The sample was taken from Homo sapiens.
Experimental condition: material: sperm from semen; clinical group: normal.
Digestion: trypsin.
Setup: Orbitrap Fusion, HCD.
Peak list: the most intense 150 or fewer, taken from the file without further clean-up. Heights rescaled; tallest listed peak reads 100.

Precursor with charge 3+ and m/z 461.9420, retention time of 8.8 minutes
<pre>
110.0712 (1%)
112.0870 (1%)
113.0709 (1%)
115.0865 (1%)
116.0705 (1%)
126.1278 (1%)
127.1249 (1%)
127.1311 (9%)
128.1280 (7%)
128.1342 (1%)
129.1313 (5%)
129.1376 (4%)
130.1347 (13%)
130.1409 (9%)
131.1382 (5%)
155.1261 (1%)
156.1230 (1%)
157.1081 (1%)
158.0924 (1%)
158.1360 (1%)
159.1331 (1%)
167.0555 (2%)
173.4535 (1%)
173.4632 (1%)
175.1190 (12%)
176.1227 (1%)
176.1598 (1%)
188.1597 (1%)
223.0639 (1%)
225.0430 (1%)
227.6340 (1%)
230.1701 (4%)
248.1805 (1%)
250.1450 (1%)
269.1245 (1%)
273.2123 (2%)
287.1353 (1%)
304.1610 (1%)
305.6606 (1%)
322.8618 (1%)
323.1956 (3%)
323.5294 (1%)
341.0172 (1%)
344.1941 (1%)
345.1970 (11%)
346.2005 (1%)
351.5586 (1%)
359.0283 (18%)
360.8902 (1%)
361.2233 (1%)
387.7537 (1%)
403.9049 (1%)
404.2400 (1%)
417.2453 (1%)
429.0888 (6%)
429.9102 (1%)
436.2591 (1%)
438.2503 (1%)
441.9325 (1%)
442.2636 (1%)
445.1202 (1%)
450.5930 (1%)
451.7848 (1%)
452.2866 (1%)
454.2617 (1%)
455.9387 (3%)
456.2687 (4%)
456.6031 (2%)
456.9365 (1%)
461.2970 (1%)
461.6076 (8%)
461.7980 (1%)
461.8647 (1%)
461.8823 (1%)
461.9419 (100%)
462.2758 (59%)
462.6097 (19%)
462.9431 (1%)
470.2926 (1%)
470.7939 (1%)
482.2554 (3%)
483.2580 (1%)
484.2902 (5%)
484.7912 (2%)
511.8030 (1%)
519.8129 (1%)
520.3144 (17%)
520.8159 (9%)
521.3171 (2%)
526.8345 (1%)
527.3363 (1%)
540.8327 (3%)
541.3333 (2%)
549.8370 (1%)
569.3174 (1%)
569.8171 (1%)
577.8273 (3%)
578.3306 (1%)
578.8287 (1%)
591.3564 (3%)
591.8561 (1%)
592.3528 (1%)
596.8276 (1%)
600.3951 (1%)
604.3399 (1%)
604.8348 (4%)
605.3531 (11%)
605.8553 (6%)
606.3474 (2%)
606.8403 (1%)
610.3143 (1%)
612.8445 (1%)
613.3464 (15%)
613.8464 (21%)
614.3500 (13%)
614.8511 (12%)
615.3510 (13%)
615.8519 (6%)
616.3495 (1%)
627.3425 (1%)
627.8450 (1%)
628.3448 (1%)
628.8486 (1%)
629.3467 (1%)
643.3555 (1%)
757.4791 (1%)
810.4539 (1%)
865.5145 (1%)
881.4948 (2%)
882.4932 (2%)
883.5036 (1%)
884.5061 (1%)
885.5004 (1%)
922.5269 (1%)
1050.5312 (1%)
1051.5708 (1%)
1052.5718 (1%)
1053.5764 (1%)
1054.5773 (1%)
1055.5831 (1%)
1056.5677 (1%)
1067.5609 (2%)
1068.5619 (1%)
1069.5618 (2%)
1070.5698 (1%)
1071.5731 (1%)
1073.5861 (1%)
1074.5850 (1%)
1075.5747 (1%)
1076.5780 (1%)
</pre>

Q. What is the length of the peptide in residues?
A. 7 residues long.

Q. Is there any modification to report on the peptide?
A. Yes, the peptide bears a TMT 6/10/11-plex tag on the N-terminus and a TMT 6/10/11-plex tag on K4.

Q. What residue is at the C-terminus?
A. R (arginine).

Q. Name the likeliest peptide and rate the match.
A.
* (tmt)-DHQK(tmt)LER | firm

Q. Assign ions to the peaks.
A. 110.0712 -> imm. H, 112.0870 -> imm. R-NH3, 126.1278 -> tag reporter, 127.1249 -> tag reporter, 127.1311 -> tag reporter, 128.1280 -> tag reporter, 128.1342 -> tag reporter, 129.1313 -> tag reporter, 129.1376 -> tag reporter, 130.1347 -> tag reporter, 130.1409 -> tag reporter, 131.1382 -> tag reporter, 157.1081 -> y1-H2O+, 158.0924 -> y1-NH3+, 175.1190 -> y1+, 176.1227 -> y1+ 13C, 230.1701 -> tag ion, 287.1353 -> y2-NH3+, 304.1610 -> y2+, 305.6606 -> b3++, 345.1970 -> b1+, 346.2005 -> b1+ 13C, 387.7537 -> y4++, 417.2453 -> y3+, 451.7848 -> y5++, 452.2866 -> y5++ 13C, 454.2617 -> a2+, 455.9387 -> precursor-H2O+++, 456.2687 -> precursor-NH3+++, 456.6031 -> precursor-NH3+++ 13C, 456.9365 -> precursor-NH3+++ 13C2, 461.9419 -> precursor+++, 462.2758 -> precursor+++ 13C, 462.6097 -> precursor+++ 13C2, 462.9431 -> precursor+++ 13C3, 482.2554 -> b2+, 483.2580 -> b2+ 13C, 484.2902 -> b4++, 484.7912 -> b4++ 13C, 511.8030 -> y6-NH3++, 520.3144 -> y6++, 520.8159 -> y6++ 13C, 521.3171 -> y6++ 13C2, 540.8327 -> b5++, 541.3333 -> b5++ 13C, 600.3951 -> int K(tmt)LE, 605.3531 -> b6++, 605.8553 -> b6++ 13C, 610.3143 -> b3+, 757.4791 -> y4-NH3+